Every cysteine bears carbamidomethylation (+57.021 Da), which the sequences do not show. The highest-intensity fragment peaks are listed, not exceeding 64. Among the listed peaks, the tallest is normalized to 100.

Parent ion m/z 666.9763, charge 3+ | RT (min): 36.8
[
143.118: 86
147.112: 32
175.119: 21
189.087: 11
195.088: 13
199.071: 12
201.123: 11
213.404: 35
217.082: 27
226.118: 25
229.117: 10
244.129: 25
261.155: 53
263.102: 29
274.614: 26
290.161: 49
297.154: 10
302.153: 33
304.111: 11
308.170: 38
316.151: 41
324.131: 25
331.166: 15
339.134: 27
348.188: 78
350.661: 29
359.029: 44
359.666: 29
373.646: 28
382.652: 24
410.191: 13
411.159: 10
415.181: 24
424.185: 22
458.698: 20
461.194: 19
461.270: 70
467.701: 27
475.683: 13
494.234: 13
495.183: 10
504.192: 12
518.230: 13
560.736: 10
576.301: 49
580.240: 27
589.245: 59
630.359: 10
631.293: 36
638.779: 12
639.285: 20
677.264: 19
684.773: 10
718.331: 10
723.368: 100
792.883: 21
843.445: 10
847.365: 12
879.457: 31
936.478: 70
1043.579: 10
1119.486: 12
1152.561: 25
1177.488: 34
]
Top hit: GIHGEHSESEGGVFDLSNK
Chance of being right: 0.99
Modifications: none | Precursor error: -0.4 ppm | Share of listed intensity explained: 73% | Backbone bonds with an ion: 15 of 18 | Protein match: Arginine kinase (DPMN_045310, A0A9D4I1A3) | Taxon: Dreissena polymorpha | Residues the ladder does not order: G1-H3, G4-E5
Annotated peaks:
a2	143.118
y1	147.112
int. SE-CO	189.087
int. HG	195.088
int. SE-H2O	199.071
int. LS	201.123
int. SE	217.082
int. DL	229.117
y2-NH3	244.129
y2	261.155
int. FD	263.102
b3-H2O	290.161
int. SES	304.111
b3	308.170
b6++	316.151
int. HGE	324.131
y3-NH3	331.166
y3	348.188
b7-H2O++	350.661
b7++	359.666
int. GEHS	411.159
b8-H2O++	415.181
b8++	424.185
b9-H2O++	458.698
y4	461.270
b9++	467.701
b5	494.234
b11++	560.736
y5	576.301
b12-H2O++	580.240
b12++	589.245
b6	631.293
b13++	638.779
b7	718.331
y6	723.368
b8	847.365
y8	879.457
y9	936.478
y11	1152.561
b12	1177.488

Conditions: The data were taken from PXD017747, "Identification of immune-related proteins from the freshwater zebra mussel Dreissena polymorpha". The analysed material came from Dreissena polymorpha. Digested with trypsin. Data acquired on Q Exactive HF.